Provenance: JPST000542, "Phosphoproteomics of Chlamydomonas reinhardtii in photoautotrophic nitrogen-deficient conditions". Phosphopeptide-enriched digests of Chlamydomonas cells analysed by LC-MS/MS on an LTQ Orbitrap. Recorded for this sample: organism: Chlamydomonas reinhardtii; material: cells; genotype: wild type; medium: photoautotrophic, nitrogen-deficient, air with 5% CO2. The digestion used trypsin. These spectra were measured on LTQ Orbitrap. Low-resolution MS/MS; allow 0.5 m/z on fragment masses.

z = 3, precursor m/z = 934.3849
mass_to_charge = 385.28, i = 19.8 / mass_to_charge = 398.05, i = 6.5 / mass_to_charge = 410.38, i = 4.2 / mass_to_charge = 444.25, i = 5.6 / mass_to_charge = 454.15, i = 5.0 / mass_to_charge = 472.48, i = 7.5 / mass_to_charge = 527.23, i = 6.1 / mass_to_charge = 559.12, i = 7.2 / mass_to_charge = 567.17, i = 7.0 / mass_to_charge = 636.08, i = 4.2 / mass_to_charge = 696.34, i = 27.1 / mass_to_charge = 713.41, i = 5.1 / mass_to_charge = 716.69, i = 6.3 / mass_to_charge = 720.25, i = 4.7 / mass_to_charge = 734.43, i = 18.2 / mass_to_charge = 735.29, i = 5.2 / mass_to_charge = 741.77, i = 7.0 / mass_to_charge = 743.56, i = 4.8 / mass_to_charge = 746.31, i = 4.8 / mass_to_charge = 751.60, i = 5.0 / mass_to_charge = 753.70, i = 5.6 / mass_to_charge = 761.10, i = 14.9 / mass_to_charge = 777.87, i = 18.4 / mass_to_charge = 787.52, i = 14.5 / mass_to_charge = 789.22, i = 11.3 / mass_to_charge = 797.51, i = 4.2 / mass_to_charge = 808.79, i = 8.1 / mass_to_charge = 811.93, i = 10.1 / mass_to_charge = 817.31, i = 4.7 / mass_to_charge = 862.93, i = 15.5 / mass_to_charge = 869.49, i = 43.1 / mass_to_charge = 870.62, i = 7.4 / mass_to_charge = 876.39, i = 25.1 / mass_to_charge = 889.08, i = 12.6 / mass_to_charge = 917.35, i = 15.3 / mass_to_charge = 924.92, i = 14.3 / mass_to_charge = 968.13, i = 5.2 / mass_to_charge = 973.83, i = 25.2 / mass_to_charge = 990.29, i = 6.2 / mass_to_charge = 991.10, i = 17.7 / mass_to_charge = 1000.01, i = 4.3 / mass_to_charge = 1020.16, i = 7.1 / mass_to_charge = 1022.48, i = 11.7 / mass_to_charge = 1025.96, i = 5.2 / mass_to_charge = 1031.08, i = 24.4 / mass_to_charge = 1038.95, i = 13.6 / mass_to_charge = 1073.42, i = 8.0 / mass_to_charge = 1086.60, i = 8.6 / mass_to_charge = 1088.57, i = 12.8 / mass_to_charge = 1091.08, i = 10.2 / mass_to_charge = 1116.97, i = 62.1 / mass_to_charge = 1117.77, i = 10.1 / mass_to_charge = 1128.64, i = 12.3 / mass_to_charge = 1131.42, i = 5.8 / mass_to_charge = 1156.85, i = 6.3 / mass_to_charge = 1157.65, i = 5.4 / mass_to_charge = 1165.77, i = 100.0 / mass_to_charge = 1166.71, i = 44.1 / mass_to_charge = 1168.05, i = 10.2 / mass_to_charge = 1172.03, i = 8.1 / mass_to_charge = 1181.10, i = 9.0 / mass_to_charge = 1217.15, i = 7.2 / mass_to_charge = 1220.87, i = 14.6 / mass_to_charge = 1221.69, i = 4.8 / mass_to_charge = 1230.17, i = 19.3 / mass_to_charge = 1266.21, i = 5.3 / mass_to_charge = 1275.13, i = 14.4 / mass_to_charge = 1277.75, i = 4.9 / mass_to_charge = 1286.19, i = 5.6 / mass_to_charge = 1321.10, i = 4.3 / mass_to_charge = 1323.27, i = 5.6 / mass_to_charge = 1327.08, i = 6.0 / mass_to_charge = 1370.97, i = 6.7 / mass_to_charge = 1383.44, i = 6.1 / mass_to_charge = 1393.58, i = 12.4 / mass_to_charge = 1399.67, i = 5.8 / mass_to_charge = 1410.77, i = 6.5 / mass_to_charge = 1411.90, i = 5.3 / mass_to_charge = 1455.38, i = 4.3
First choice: GVGEEPTADAAEGPEGGGEEEVPEHS(ph)GK
Confidence: 0.99
Other possibilities: n/a
PTMs: phosphorylation on S26 | Precursor mass error: -0.7 ppm | Bond coverage: 8 of 27 | Precursor neutral mass: 2800.133 Da
Marked peaks:
mz,ion
696.34,y13++
761.10,y14++
973.83,y19++
1031.08,y20++
1116.97,y22++
1165.77,y23++
1230.17,y24++
1323.27,y26++
1410.77,b15
410.38,y4-H3PO4
1073.42,y9-H2O
889.08,y18-H3PO4++
1181.10,y24-H3PO4++
454.15,b5-H2O
734.43,y6 or b16++
1411.90,b15 isotope